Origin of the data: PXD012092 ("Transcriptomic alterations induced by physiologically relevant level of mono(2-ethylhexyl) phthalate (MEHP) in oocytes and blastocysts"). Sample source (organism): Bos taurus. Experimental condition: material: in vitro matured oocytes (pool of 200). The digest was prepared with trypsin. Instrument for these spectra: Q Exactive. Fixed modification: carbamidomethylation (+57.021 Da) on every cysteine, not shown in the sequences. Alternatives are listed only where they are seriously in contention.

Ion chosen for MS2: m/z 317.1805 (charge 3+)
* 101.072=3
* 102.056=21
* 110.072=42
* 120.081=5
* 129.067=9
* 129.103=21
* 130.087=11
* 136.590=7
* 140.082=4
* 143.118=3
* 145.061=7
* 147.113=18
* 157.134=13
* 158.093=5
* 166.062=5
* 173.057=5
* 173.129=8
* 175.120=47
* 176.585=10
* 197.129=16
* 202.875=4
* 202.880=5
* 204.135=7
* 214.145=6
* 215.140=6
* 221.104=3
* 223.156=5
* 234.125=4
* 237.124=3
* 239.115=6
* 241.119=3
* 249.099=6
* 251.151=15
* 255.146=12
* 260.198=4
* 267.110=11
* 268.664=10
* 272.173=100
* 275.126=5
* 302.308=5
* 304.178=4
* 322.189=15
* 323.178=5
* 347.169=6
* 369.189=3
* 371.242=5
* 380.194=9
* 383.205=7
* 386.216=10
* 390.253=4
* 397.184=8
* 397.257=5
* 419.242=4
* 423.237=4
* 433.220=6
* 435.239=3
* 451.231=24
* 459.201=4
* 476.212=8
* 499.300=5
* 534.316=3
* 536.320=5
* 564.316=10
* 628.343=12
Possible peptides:
1. AIHELNPR | 0.99
Modified residues: none
Theoretical neutral mass: 948.5141 Da
Error: +5.8 ppm
Backbone bonds with an ion: 6 of 7
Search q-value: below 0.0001
From protein: Queuosine 5'-phosphate N-glycosylase/hydrolase (QNG1, Q1JP73)
Position in protein: 51-58
Species: Bos taurus
Measured neutral mass: 948.520 Da
Ion assignments:
  175.120 y(1) +R
  272.173 y(2) +P
  136.590 y(2)^2+
  386.216 y(3) +N
  499.300 y(4) +L
  628.343 y(5) +E
  383.205 y(6)^2+ +H
  322.189 b(3) +AIH
  451.231 b(4) +E
  564.316 b(5) +L
  158.093 y(1)-17
  255.146 y(2)-17
  369.189 y(3)-17
  304.178 b(3)-18
  433.220 b(4)-18
  157.134 a(2)
  423.237 a(4)
  536.320 a(5)
  223.156 int(IH-28)
  239.115 int(HE-28)
  249.099 int(HE-18)
  251.151 int(IH)
  267.110 int(HE)
  380.194 int(IHE)
  102.056 E immonium
  110.072 H immonium